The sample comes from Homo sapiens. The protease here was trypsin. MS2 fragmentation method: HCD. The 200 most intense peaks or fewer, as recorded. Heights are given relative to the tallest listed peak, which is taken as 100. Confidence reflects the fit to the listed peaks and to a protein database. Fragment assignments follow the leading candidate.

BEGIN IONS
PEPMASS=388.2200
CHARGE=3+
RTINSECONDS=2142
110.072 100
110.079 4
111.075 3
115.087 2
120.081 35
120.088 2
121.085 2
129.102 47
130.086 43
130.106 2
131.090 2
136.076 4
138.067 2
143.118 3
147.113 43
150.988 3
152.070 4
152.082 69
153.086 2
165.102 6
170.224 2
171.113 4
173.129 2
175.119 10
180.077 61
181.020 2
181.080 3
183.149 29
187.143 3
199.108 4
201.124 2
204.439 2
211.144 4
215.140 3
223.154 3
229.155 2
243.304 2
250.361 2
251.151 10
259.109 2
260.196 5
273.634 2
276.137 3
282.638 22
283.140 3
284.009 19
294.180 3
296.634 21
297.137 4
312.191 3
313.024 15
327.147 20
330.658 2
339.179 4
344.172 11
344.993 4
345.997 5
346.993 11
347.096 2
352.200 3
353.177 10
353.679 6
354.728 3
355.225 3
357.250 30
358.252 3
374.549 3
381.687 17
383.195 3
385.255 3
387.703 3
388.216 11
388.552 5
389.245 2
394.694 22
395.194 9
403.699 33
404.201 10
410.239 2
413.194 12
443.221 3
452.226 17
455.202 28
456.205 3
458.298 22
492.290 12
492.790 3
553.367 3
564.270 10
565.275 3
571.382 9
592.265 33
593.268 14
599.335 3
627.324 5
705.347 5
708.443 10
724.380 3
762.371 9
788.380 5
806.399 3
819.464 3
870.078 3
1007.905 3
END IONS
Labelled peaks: y1 +K 147.113; y2 +I 260.196; y3 +P 357.250; y4 +T 458.298; y5 +L 571.382; y6 +H 708.443; y6²⁺ 354.728; y8²⁺ +FQ 492.290; b1 +[Acetyl]-H 180.077; b2 +F 327.147; b3 +Q 455.202; b4 +H 592.265; b4²⁺ 296.634; b5 +L 705.347; b5²⁺ 353.177; b6 +T 806.399; b6²⁺ 403.699; b7²⁺ +P 452.226; y1-H2O 129.102; y1-NH3 130.086; y5-H2O 553.367; y7-NH3 819.464; y7-NH3²⁺ 410.239; b5-H2O²⁺ 344.172; b6-H2O 788.380; b6-H2O²⁺ 394.694; b7-H2O²⁺ 443.221; a1 152.082; a4 564.270; p³⁺ 388.216; internal TP-CO 171.113; internal PI-CO 183.149; internal LT-CO 187.143; internal TP 199.108; internal PI 211.144; internal LT 215.140; internal HL-CO 223.154; internal HL 251.151; internal FQ 276.137; internal LTP-H2O 294.180; internal LTP 312.191; internal HLT 352.200; internal FQH 413.194; immonium H 110.072; immonium F 120.081; immonium H M+1 111.075; immonium F M+1 121.085; y1-H2O M+1 130.106; y1-NH3 M+1 131.090; a1 M+1 153.086; b1 M+1 181.080; b4²⁺ M+1 297.137; b5²⁺ M+1 353.679; y3 M+1 358.252; p³⁺ M+1 388.552; b6-H2O²⁺ M+1 395.194; b6²⁺ M+1 404.201; b3 M+1 456.205; y8²⁺ M+1 492.790; a4 M+1 565.275; b4 M+1 593.268
ID: [Acetyl]-HFQHLTPIK (prob. 90%)
Modified residues: acetylation on the N-terminus
Elemental formula: C55H83N15O13
Theoretical neutral mass: 1161.6295 Da
Mass error: +7.5 ppm
Backbone bonds with an ion: 8 of 8
From protein: DNA damage-binding protein 2 (DDB2, Q92466)
Position in protein: 333-341
Protein's organism: Homo sapiens
Order not fixed by the main ion series: none